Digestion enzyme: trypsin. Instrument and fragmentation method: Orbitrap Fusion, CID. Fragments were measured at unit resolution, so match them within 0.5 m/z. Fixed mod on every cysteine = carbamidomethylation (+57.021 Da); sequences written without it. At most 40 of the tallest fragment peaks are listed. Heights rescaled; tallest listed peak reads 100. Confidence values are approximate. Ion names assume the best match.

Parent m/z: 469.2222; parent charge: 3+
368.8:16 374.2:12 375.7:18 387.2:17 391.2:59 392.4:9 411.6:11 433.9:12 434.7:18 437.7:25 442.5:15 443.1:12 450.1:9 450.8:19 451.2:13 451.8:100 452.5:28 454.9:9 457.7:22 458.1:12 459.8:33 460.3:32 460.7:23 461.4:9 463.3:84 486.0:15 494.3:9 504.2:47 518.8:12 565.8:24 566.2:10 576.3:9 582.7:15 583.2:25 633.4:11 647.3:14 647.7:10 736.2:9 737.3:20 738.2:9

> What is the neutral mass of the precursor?
That works out to 1404.645 Da: (m/z − 1.00728) × 3.

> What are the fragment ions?
391.2: y(3) +SER | 504.2: y(4) +I | 633.4: y(5) +E | 565.8: y(9)^2+ | 387.2: b(6)^2+ | 451.8: b(7)^2+ +E | 374.2: y(6)^2+ or y(3)-NH3 | 463.3: parent-H2O^3+ | 392.4: y(3) isotope

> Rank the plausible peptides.
  CDNRLNEISER (prob. 99%)

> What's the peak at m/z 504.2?
Identity of m/z 504.2: y(4) - the last 4 residues (ISER), charge 1+.

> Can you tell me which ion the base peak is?
m/z 451.8: b(7)^2+, the first 7 residues (CDNRLNE), charge 2+.

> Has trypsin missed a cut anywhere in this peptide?
n = 1; after R4.